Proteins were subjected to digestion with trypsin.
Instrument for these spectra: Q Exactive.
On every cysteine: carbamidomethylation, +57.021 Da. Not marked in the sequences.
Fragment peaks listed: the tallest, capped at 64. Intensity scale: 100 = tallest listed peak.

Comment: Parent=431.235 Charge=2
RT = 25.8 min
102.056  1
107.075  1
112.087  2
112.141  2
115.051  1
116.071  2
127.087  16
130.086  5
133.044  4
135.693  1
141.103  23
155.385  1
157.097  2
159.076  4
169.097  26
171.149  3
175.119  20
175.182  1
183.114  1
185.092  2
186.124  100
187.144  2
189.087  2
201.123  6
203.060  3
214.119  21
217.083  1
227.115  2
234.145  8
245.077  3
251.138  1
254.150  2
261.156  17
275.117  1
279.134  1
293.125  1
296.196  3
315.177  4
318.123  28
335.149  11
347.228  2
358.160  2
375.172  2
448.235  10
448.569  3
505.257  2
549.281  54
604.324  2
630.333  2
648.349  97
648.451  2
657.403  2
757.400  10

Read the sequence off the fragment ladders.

The precursor has m/z 431.235 and charge 2+, which gives a neutral mass of 860.455 Da.

y ladder as read from the C-terminus, with water plus a proton (19.018) as the base:
y1 175.119: +156.101 = R
y2 335.149: +160.030 = C(+57.02)
y3 448.235: +113.086 = L/I
y4 549.281: +101.046 = T
y5 648.349: +99.068 = V
Remaining mass between the last y ion and MH+: 213.11 = a gap consistent with G + R, or N + V

From these steps alone: <213.11>VTLCR. Any L could be I.

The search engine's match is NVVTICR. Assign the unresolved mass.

NV weighs 213.111, for the gap of 213.11.
The whole peptide comes to 860.454 Da, against 860.455 measured.

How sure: 0.99
Identified fragments: 112.087 (R-NH3 immonium), 133.044 (C(cam) immonium), 175.119 (y1), 183.114 (internal VT-H2O), 186.124 (a2), 201.123 (internal VT), 214.119 (b2), 318.123 (y2-NH3), 335.149 (y2), 375.172 (internal TIC), 448.235 (y3), 549.281 (y4), 630.333 (y5-H2O), 648.349 (y5)